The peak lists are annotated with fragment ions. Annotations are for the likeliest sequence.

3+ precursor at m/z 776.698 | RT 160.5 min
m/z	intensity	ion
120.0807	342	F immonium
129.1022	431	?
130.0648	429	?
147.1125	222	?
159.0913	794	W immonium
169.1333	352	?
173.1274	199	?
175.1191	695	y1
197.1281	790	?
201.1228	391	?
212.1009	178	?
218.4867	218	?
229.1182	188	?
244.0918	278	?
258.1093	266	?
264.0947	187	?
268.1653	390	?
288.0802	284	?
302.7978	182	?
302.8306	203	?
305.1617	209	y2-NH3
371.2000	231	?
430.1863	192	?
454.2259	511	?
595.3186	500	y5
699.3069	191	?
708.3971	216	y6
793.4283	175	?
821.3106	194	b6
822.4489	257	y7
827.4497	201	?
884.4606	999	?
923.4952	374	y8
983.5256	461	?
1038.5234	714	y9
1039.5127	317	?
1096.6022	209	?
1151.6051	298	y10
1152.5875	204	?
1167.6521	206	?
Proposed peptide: M(ox)KDDEWQDIIDTNLSSVFR - good
Chemical formula: C100H154N26O36S
Theoretical neutral mass: 2327.0740 Da
Intensity explained: 34%
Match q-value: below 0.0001
Source protein: 3-oxoacyl-[acyl-carrier-protein] reductase (fabG, B4ETC9)
Protein positions: 98-116
Taxon: Proteus mirabilis
Measured neutral mass: 2327.072 Da
Residues whose order the peaks leave open: M1-W6, Q7-I9, S15-F18
Likely also present: GDDVALVGFGTFTVR, 2+, precursor 777.40. Ions: b3 288.08, y8 884.46, y9 983.53, y11 1167.65

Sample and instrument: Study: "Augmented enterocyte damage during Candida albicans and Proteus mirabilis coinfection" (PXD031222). Organisms in this study: Candida albicans and Proteus mirabilis HI4320. Sample conditions: strain: HI4320; medium: KBM cell culture medium; treatment: none (unconditioned medium); time: 5 h. Enzymatic digestion was performed using trypsin. The instrument used was Q Exactive HF.